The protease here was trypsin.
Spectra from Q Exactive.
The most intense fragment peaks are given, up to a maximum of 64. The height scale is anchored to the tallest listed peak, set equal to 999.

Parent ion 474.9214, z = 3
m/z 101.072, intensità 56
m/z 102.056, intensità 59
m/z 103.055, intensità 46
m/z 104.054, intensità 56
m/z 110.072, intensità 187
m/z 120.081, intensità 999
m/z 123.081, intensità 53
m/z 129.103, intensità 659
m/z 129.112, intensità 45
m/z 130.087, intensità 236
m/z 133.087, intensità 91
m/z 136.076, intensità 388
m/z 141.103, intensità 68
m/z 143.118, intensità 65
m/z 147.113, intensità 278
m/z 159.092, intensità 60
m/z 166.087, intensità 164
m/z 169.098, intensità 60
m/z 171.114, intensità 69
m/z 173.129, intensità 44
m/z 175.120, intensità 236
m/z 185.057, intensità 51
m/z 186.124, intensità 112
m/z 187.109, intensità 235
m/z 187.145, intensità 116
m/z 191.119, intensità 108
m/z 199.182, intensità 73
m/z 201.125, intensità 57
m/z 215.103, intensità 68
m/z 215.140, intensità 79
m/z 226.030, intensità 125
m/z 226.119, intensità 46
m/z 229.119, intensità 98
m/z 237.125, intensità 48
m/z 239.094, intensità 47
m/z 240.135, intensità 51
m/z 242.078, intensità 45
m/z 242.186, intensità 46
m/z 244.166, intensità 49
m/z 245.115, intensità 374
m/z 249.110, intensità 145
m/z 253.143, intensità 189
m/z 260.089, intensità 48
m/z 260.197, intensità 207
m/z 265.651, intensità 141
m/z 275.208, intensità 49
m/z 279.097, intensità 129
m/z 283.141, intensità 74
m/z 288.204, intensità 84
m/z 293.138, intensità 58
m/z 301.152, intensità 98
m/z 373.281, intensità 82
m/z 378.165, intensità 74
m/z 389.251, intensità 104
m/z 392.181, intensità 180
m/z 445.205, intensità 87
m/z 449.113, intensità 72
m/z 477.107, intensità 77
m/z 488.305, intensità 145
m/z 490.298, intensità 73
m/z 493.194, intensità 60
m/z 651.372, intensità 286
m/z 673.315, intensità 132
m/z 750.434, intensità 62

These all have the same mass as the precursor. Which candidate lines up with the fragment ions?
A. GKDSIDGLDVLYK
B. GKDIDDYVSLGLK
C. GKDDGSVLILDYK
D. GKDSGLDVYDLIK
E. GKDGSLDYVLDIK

Option D: GKDSGLDVYDLIK. The counts of b and y ions that match are 5 for A, 4 for B, 4 for C, 11 for D and 8 for E.

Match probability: 99%
Annotation:
| m/z | ion |
|---|---|
| 129.103 | y1-H2O |
| 130.087 | y1-NH3 |
| 136.076 | Imm-Y |
| 147.113 | y1 |
| 169.098 | b2-NH3 |
| 186.124 | b2 |
| 187.145 | y3++ |
| 242.078 | internal-DSG-H2O |
| 242.186 | y2-H2O |
| 260.089 | internal-DSG |
| 260.197 | y2 |
| 283.141 | b3-H2O |
| 301.152 | b3 |
| 373.281 | y3 |
| 378.165 | internal-DVY |
| 392.181 | internal-YDL |
| 445.205 | b5 |
| 488.305 | y4 |
| 493.194 | internal-DVYD |
| 651.372 | y5 |
| 673.315 | b7 |
| 750.434 | y6 |